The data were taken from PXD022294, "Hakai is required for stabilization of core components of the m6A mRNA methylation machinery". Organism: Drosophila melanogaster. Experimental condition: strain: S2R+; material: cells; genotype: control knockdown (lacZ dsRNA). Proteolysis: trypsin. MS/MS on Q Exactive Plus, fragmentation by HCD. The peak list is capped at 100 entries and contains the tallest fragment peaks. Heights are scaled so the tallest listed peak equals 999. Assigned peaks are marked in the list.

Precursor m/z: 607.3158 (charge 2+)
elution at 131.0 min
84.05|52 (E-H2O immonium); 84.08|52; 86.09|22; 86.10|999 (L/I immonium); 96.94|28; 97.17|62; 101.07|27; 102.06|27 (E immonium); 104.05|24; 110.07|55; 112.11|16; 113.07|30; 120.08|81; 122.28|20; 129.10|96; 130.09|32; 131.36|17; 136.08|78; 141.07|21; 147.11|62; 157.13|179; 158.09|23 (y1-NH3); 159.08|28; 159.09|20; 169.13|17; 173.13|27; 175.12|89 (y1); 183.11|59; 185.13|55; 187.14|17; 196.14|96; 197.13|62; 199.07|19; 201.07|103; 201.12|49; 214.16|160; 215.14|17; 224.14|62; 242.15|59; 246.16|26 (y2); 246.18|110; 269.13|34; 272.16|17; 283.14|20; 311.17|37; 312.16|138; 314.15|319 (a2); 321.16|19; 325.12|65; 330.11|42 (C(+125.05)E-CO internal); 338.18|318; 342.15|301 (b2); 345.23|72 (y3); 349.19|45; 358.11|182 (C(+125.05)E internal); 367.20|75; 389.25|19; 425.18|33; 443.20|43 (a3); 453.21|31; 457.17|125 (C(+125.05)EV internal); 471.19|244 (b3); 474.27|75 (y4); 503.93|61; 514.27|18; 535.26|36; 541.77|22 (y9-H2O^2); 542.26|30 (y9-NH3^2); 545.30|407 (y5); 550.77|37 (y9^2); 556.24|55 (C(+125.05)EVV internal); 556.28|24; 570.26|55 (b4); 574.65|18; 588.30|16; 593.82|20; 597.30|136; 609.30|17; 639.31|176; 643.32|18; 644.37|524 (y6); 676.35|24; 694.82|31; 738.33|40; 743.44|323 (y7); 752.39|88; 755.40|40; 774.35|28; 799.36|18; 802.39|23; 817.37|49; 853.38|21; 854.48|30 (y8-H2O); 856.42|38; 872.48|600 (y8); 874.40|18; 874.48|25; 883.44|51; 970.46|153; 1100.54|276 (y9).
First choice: IC(+125.05)EVVAEVAR (prob. 99%)
Chemical formula: C52H88N14O17S
Precursor error: -0.2 ppm
Intensity explained: 56%
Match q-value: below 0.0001
Taxon: Drosophila melanogaster
Measured neutral mass: 1212.617 Da
Residues the ladder does not order: none